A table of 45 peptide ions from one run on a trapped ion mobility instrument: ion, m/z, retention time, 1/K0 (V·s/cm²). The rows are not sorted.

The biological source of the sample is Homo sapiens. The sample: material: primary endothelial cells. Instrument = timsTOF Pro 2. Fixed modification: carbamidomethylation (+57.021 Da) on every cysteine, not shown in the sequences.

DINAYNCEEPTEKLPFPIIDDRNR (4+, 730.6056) RT 45.6 min; 1/K0 = 0.978
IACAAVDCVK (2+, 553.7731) RT 13.4 min; 1/K0 = 0.890
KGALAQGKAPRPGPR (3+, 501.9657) RT 6.2 min; 1/K0 = 0.803
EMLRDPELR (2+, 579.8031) RT 16.4 min; 1/K0 = 0.913
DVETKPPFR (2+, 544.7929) RT 14.1 min; 1/K0 = 0.873
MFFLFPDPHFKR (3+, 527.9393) RT 51.6 min; 1/K0 = 0.785
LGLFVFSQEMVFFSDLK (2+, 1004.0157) RT 63.9 min; 1/K0 = 1.201
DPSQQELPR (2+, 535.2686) RT 10.9 min; 1/K0 = 0.857
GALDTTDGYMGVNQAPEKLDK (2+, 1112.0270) RT 27.1 min; 1/K0 = 1.263
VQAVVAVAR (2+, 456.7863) RT 15.6 min; 1/K0 = 0.808
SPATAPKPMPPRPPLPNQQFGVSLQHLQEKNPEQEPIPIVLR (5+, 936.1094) RT 49.3 min; 1/K0 = 1.140
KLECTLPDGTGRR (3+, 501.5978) RT 10.8 min; 1/K0 = 0.804
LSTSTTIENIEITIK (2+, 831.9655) RT 45.4 min; 1/K0 = 1.091
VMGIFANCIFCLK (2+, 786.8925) RT 59.3 min; 1/K0 = 1.073
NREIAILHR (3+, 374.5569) RT 12.8 min; 1/K0 = 0.697
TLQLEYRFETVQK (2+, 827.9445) RT 31.7 min; 1/K0 = 1.071
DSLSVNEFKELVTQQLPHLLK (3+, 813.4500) RT 60.3 min; 1/K0 = 1.069
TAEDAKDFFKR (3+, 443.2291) RT 15.3 min; 1/K0 = 0.744
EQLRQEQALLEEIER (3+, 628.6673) RT 38.5 min; 1/K0 = 0.893
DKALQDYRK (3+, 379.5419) RT 6.7 min; 1/K0 = 0.686
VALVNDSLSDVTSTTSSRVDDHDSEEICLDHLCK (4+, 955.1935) RT 39.8 min; 1/K0 = 1.132
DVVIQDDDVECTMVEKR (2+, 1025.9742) RT 27.1 min; 1/K0 = 1.188
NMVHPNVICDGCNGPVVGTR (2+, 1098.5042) RT 24.5 min; 1/K0 = 1.212
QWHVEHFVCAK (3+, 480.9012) RT 18.5 min; 1/K0 = 0.817
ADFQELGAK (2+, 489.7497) RT 16.5 min; 1/K0 = 0.829
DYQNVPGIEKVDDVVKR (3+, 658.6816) RT 29.1 min; 1/K0 = 0.898
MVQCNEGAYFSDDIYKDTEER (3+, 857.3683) RT 31.4 min; 1/K0 = 0.989
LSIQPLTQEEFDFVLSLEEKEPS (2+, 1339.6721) RT 61.9 min; 1/K0 = 1.377
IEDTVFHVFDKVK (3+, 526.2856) RT 38.0 min; 1/K0 = 0.800
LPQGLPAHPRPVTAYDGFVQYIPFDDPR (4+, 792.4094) RT 52.6 min; 1/K0 = 1.040
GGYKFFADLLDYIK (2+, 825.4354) RT 60.8 min; 1/K0 = 1.146
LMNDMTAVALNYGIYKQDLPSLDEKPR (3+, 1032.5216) RT 51.3 min; 1/K0 = 1.136
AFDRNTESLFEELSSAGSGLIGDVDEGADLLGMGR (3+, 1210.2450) RT 63.4 min; 1/K0 = 1.132
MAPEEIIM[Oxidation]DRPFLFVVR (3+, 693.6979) RT 56.3 min; 1/K0 = 0.913
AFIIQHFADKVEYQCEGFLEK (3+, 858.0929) RT 46.5 min; 1/K0 = 1.017
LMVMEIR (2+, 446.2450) RT 31.5 min; 1/K0 = 0.825
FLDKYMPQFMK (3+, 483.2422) RT 44.2 min; 1/K0 = 0.778
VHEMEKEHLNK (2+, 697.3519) RT 5.9 min; 1/K0 = 0.982
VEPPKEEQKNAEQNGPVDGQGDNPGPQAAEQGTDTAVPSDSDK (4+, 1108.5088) RT 15.4 min; 1/K0 = 0.977
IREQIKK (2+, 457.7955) RT 5.5 min; 1/K0 = 0.807
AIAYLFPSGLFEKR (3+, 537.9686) RT 53.9 min; 1/K0 = 0.871
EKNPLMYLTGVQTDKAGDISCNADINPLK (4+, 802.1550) RT 49.3 min; 1/K0 = 1.028
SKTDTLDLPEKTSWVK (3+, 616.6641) RT 26.9 min; 1/K0 = 0.886
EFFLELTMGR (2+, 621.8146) RT 55.1 min; 1/K0 = 0.908
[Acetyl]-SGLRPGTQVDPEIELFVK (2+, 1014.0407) RT 53.0 min; 1/K0 = 1.197